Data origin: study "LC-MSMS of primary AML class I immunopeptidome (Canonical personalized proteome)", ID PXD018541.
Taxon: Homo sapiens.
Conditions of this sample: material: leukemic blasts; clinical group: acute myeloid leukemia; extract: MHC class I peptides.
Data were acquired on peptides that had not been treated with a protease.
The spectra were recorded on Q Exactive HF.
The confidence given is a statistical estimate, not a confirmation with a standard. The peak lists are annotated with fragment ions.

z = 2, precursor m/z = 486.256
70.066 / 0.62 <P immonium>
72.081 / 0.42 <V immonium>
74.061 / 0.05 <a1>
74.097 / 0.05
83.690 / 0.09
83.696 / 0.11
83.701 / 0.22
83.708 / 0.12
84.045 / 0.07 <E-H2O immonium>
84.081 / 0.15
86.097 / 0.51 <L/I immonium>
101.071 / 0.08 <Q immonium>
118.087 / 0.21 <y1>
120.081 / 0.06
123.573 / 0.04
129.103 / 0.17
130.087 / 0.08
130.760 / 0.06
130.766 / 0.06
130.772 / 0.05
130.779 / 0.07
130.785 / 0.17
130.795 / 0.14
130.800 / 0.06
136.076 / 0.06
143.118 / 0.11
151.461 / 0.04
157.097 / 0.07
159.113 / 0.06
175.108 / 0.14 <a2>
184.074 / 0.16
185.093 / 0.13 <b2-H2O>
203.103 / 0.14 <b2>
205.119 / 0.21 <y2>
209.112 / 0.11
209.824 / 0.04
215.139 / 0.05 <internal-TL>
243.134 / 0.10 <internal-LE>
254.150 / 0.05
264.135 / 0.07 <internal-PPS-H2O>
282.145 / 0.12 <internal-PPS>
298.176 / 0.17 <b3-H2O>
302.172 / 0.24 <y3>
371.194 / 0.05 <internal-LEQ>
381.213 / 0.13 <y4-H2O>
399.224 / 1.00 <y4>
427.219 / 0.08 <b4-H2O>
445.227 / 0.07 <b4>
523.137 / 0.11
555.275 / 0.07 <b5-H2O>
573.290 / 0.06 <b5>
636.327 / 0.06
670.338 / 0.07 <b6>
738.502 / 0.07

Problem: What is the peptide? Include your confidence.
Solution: TTLEQPPSV - 90%; alternatively ITPSSSPSPV - 5%

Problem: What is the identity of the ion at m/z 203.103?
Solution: m/z 203.103 is identified as b2, representing the first 2 residues (TT), charge 1+.

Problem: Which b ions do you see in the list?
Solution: b2, b4, b5 and b6.